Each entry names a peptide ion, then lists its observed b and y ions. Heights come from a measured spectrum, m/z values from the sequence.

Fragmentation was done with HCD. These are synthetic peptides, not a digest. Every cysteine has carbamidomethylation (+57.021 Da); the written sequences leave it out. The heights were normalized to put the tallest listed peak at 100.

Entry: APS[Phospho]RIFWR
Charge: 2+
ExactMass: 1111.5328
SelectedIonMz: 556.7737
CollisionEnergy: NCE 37
mz_array: [169.097, 175.119, 311.179, 361.198, 389.230, 621.351, 777.452]
intensity_array: [19, 100, 5, 18, 58, 63, 7]
annotation: ["b2", "y1", "y4++", "y2", "y5++", "y4", "y5"]

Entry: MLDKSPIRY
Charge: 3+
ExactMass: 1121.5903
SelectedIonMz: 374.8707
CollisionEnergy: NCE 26
mz_array: [182.081, 245.132, 274.663, 288.147, 318.179, 338.182, 360.159, 382.227, 439.740, 451.266, 488.254, 496.282, 548.319, 575.286, 635.351, 763.446, 878.473]
intensity_array: [3, 8, 33, 1, 5, 11, 3, 33, 49, 18, 3, 100, 94, 3, 66, 10, 6]
annotation: ["y1", "b2", "y4++", "b5++", "y5++", "y2", "b3", "y6++", "y7++", "y3", "b4", "y8++", "y4", "b5", "y5", "y6", "y7"]

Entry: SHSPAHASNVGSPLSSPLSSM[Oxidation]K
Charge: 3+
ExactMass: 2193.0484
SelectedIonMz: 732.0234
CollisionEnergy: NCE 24
mz_array: [225.098, 312.130, 445.199, 494.733, 523.244, 531.779, 566.760, 575.295, 615.286, 671.829, 678.349, 715.345, 758.861, 765.381, 852.413, 941.970, 965.497, 985.486, 1045.481, 1062.550, 1132.513, 1149.582, 1206.604]
intensity_array: [31, 15, 23, 46, 31, 100, 77, 15, 8, 31, 31, 15, 15, 23, 38, 8, 15, 23, 8, 54, 31, 8, 31]
annotation: ["b2", "b3", "b9++", "b10++", "b11++", "y10++", "b12++", "y11++", "b13++", "b14++", "y6", "b15++", "b16++", "y7", "y8", "y19++", "y9", "y20++", "b11", "y10", "b12", "y11", "y12"]

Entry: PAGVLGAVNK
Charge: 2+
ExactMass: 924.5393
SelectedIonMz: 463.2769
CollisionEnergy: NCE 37
mz_array: [147.113, 169.097, 226.119, 261.156, 325.187, 360.224, 431.261, 438.271, 488.283, 495.293, 566.330, 601.367, 700.435, 757.457, 828.494]
intensity_array: [18, 48, 100, 64, 34, 28, 12, 4, 34, 7, 10, 29, 4, 21, 21]
annotation: ["y1", "b2", "b3", "y2", "b4", "y3", "y4", "b5", "y5", "b6", "b7", "y6", "y7", "y8", "y9"]

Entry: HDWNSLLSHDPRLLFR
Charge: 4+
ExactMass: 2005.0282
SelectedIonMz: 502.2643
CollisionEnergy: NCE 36
mz_array: [175.119, 253.093, 322.187, 352.732, 401.258, 435.271, 439.172, 548.355, 553.215, 570.817, 603.270, 627.359, 640.247, 683.901, 753.331, 801.509, 866.416, 953.448]
intensity_array: [6, 17, 1, 1, 100, 1, 3, 5, 7, 7, 4, 9, 7, 1, 3, 3, 2, 2]
annotation: ["y1", "b2", "y2", "y5++", "y6++", "y3", "b3", "y4", "b4", "y9++", "b10++", "y10++", "b5", "y11++", "b6", "y6", "b7", "b8"]